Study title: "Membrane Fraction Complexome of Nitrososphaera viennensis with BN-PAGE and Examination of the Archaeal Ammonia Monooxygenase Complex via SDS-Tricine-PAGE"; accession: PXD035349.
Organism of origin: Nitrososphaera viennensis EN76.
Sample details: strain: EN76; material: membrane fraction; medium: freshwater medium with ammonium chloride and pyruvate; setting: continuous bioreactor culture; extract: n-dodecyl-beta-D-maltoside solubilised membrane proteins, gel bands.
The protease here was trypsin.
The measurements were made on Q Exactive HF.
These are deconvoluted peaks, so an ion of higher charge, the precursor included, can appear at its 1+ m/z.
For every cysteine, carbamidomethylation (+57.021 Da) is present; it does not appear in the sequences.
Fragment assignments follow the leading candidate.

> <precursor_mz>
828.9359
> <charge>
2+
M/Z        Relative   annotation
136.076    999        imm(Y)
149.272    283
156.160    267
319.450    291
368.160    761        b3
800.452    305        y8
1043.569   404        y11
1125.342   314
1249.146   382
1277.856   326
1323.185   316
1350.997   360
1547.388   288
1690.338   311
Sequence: GFYVFGVSPDSGIALK
Chance of being right: 0.60